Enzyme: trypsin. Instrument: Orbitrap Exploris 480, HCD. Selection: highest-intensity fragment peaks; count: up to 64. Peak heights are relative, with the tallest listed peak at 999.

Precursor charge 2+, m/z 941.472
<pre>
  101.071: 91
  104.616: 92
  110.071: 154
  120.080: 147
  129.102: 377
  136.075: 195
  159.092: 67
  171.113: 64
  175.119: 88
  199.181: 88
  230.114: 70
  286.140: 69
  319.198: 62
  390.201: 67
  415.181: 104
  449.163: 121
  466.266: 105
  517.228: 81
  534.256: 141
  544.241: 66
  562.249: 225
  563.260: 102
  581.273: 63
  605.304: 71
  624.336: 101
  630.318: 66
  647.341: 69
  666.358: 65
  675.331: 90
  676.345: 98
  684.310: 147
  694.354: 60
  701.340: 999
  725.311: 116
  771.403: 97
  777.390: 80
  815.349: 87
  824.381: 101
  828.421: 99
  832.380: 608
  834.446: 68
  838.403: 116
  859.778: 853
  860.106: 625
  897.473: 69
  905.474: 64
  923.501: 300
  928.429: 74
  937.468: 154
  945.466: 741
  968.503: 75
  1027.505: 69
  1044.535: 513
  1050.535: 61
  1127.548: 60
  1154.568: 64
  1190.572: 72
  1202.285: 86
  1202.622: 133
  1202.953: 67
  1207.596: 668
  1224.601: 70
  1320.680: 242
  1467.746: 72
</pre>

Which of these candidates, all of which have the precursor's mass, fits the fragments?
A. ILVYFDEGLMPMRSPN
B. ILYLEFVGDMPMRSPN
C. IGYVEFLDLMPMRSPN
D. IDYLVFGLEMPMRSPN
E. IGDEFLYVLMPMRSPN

The peptide is IGDEFLYVLMPMRSPN (E). Matches (b and y ions) = 6 for A, 4 for B, 7 for C, 4 for D and 15 for E.

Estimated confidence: 0.90
Annotation: y6 = 701.340; y8 = 945.466; y10 = 1207.596; y7 = 832.380; y9 = 1044.535; y11 = 1320.680; b5 = 562.249; imm Y = 136.075; b8 = 937.468; y6-NH3 = 684.310; imm F = 120.080; a5 = 534.256; int. GDEF = 449.163; b7 = 838.403; b4 = 415.181; b6 = 675.331; y7-NH3 = 815.349; y8-NH3 = 928.429; y12 = 1467.746; y10-NH3 = 1190.572; y2 = 230.114; a6 = 647.341; b3 = 286.140; y9-NH3 = 1027.505; int. EFL = 390.201; b5-H2O = 544.241; b2 = 171.113